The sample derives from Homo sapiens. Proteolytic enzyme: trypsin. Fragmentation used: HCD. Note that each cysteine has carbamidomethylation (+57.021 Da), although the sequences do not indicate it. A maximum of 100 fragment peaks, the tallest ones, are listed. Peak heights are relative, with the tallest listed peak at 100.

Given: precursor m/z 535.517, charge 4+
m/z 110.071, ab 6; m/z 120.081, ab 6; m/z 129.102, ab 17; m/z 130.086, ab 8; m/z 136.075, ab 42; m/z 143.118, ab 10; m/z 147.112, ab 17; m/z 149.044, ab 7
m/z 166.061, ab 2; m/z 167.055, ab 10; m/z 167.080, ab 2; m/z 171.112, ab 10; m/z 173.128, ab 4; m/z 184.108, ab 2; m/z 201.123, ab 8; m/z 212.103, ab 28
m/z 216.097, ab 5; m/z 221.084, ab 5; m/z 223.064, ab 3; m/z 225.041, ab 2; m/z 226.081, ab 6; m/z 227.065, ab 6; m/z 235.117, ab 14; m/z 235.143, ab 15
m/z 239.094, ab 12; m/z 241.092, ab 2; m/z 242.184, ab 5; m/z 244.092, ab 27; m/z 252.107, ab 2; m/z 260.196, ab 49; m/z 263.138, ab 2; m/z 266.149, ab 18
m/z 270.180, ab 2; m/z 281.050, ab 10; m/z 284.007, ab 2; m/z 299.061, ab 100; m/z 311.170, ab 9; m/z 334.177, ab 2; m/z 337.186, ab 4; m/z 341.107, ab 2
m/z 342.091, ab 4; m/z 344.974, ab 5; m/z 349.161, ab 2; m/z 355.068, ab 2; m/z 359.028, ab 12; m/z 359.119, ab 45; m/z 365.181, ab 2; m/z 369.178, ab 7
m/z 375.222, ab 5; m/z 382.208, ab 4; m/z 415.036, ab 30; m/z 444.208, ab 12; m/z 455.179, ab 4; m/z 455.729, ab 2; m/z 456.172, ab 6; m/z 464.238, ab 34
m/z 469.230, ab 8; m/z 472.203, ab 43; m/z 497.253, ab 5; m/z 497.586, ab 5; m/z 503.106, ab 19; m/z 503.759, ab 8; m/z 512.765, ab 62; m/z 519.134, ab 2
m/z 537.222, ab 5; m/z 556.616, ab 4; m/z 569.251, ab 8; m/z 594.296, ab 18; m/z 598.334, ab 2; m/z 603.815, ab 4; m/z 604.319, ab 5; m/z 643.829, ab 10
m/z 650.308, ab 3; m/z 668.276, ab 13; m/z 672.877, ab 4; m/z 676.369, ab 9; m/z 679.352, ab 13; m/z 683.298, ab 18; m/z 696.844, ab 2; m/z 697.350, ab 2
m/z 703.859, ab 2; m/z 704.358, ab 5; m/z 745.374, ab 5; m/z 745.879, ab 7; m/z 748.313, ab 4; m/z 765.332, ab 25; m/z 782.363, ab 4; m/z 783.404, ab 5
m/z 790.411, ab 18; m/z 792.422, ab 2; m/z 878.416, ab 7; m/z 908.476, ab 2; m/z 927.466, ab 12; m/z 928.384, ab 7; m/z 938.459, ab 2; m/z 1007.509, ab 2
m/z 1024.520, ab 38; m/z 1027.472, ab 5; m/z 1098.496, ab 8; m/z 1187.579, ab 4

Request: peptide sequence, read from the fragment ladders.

The precursor at m/z 535.517, charge 4+, has a neutral mass of 2138.039 Da.

With water plus a proton (19.018) as the starting point, the y ladder from the C-terminus reads:
y1 147.112: +128.094 = K
y2 260.196: +113.084 = L/I
y3 375.222: +115.026 = D
y ion 676.369: +301.147 = residues left unassigned
y ion 790.411: +114.042 = N
y ion 927.466: +137.055 = H
y ion 1024.520: +97.054 = P
y ion 1187.579: +163.059 = Y
The gap from the last y ion to the whole peptide (MH+) is 951.47, which corresponds to residues left unassigned

b series, reading in from the N-terminus, initial value a proton (1.007):
b2 244.092: +243.085 = maybe D + Q, or E + N, or G + W; order not shown
b3 359.119: +115.027 = D
b4 472.203: +113.084 = L/I
b5 569.251: +97.048 = P
b6 683.298: +114.047 = N
b7 782.363: +99.065 = V

Given the precursor mass, the b ion at 782.363 and the y ion at 1187.579 break bonds that are 170.11 apart: maybe A + V, or G + L/I; order not shown

Putting the steps together: [243.085]DLPNV[170.11]YPHN[301.147]DLK. This is not a full sequence. L = Leu or Ile.

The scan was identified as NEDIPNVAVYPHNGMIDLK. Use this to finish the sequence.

NE accounts for the 243.085 gap (calc. 243.086).
AV accounts for the 170.11 gap (calc. 170.106).
GMI accounts for the 301.147 gap (calc. 301.146).
Its calculated mass is 2138.047 Da, and the precursor gives 2138.039.

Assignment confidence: 99%
Assignments: 110.071 (imm H) | 129.102 (y1-H2O) | 130.086 (y1-NH3) | 136.075 (imm Y) | 143.118 (internal-VA-CO) | 147.112 (y1) | 171.112 (internal-VA) | 184.108 (internal-PN-CO) | 212.103 (internal-PN) | 216.097 (a2) | 226.081 (b2-H2O) | 227.065 (b2-NH3) | 235.117 (internal-PH) | 235.143 (internal-VY-CO) | 242.184 (y2-H2O) | 244.092 (b2) | 252.107 (internal-HN) | 260.196 (y2) | 263.138 (internal-VY) | 270.180 (internal-VAV) | 311.170 (internal-PNV) | 334.177 (internal-AVY) | 341.107 (b3-H2O) | 342.091 (b3-NH3) | 349.161 (internal-PHN) | 359.119 (b3) | 375.222 (y3) | 382.208 (internal-PNVA) | 444.208 (a4) | 455.179 (b4-NH3) | 455.729 (y8-NH3++) | 464.238 (y8++) | 472.203 (b4) | 497.253 (internal-VYPH) | 503.759 (y9-H2O++) | 512.765 (y9++) | 537.222 (internal-PHNGM) | 569.251 (b5) | 594.296 (y10++) | 643.829 (y11++) | 650.308 (internal-PHNGMI) | 676.369 (y6) | 679.352 (y12++) | 683.298 (b6) | 782.363 (b7) | 790.411 (y7) | 927.466 (y8) | 1024.520 (y9) | 1187.579 (y10)